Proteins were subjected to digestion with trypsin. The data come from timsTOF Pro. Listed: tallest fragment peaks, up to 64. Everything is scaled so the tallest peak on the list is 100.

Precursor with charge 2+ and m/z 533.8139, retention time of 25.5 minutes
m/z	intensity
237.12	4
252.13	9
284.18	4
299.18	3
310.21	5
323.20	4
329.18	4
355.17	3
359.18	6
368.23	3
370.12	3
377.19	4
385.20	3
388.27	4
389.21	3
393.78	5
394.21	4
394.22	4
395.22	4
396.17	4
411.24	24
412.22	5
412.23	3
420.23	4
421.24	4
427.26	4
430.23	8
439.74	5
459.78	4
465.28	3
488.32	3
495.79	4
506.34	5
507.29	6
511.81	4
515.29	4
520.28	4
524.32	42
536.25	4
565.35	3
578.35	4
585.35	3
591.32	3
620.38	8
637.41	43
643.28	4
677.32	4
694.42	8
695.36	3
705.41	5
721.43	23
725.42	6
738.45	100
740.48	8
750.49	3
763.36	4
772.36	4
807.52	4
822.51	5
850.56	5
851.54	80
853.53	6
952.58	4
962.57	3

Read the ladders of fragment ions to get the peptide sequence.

The precursor at m/z 533.8139, charge 2+, has a neutral mass of 1065.613 Da.

From the C-terminus, the y series, with water plus one proton (19.018) as its origin:
y(n) 411.24: +392.22 = a stretch that the mass alone does not identify
y(n) 524.32: +113.08 = L/I
y(n) 637.41: +113.09 = L/I
y(n) 738.45: +101.04 = T
y(n) 851.54: +113.09 = L/I
y(n) 952.58: +101.04 = T
From the end of the y ladder to the whole peptide (MH+): 114.04 = N

The b ions, taken from the N-terminus, build up from a proton (1.007):
b(n) 329.18: +328.17 = a stretch that the mass alone does not identify
b(n) 430.23: +101.05 = T

What the steps support is NTLTLL[gap 392.22]; they leave the rest open. Leu and Ile weigh the same, so both are written L.

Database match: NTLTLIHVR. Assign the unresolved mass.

392.22 = HVR (calculated 392.228)
Total: 1065.629 Da calculated, 1065.613 Da from the precursor.

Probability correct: 0.99
Fragment assignments:
- b3, 329.18
- y3-NH3, 394.22
- y3, 411.24
- b4-H2O, 412.22
- b4, 430.23
- y4, 524.32
- y5-NH3, 620.38
- y5, 637.41
- y6-NH3, 721.43
- y6, 738.45
- y7, 851.54
- y8, 952.58